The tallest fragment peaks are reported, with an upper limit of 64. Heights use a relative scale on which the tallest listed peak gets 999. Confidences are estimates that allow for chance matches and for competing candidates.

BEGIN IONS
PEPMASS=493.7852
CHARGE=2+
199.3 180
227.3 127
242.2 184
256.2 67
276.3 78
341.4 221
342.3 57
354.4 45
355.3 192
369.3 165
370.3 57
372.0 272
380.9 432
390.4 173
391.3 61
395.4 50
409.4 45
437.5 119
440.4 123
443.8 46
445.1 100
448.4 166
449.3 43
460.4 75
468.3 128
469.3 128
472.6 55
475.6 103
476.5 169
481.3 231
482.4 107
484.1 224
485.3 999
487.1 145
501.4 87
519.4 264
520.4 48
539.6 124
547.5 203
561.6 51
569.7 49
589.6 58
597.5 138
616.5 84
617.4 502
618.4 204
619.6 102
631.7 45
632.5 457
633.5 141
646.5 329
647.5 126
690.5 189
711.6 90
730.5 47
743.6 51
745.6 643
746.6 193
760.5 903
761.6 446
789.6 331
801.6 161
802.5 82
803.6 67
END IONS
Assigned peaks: 276.3 y2 +TR, 391.3 y3 +D, 448.4 y4 +G, 547.5 y5 +V, 646.5 y6 +V, 745.6 y7 +V, 437.5 y8^2 +Q, 242.2 b2 +LQ, 341.4 b3 +V, 440.4 b4 +V, 539.6 b5 +V, 711.6 b7 +GD, 449.3 y4 M+1, 647.5 y6 M+1, 746.6 y7 M+1
Peptide call: LQVVVGDTR - probable
Modifications: none
Matched intensity: 23%

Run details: The material is from Selaginella moellendorffii. Sample details: run type: fraction series; material: green tissue; extract: native protein extract, size exclusion chromatography; fraction: SEC fraction 26. The protein sample was treated with trypsin for digestion. Mass spectrometer used: Orbitrap Fusion Lumos. Low-resolution MS/MS; allow 0.5 m/z on fragment masses.